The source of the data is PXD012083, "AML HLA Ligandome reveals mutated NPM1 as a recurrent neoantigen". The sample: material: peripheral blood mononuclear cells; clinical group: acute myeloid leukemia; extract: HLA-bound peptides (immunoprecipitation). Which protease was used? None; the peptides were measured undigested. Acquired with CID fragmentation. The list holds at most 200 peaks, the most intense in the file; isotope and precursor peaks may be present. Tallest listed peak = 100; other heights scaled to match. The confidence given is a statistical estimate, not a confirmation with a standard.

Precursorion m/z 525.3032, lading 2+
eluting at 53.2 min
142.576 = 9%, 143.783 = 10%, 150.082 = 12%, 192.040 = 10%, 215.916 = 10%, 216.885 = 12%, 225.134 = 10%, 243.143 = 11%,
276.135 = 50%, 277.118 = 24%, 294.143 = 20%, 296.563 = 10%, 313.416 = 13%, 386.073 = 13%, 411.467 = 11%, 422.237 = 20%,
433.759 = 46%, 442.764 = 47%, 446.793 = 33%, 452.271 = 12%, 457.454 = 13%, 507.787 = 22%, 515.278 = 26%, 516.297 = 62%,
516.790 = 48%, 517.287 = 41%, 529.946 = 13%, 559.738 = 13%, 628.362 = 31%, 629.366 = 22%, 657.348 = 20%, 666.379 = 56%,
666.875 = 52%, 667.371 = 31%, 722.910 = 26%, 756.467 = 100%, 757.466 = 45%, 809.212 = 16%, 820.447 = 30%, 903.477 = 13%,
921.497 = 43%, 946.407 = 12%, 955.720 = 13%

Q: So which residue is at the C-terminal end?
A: Phenylalanine, written F.

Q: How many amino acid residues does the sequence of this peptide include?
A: 9 residues.

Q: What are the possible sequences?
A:
1. KTVGEIKQF: 0.99

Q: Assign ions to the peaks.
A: 516.297 is precursor-H2O^2+, 276.135 is y2-H2O, 516.790 is precursor-NH3^2+, 442.764 is b8^2+, 433.759 is b8-H2O^2+, 921.497 is y8, 517.287 is precursor-NH3^2+ 13C, 628.362 is b6, 820.447 is y7, 515.278 is b5, 277.118 is y2-NH3, 629.366 is b6 13C, 422.237 is y3, 294.143 is y2

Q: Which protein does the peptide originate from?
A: Vacuolar protein sorting-associated protein 33A (VPS33A, Q96AX1), residues 329 to 337.

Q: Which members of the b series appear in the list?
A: b5, b6 and b8.

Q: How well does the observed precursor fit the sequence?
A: Taking 525.3031 as the calculated m/z, the error equals +0.1 ppm.